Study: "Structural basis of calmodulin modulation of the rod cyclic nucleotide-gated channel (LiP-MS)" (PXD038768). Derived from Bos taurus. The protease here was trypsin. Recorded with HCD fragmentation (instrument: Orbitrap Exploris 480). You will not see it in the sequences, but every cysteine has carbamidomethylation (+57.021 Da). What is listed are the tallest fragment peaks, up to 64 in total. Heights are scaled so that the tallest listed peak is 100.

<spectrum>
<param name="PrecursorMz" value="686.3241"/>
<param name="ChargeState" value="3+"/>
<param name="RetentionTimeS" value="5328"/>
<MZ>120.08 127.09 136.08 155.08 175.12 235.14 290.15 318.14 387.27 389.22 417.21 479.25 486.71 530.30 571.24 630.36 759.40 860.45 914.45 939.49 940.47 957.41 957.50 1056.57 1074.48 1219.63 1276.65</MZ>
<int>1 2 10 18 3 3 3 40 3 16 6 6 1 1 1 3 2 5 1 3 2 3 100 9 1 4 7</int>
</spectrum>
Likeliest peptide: PFGPQVEEVCCLETHVR
How sure: low
Not ruled out: none found
Measured neutral mass: 2055.950 Da
What each peak is:
175.12 → y1
120.08 → imm F
914.45 → y7
1074.48 → y8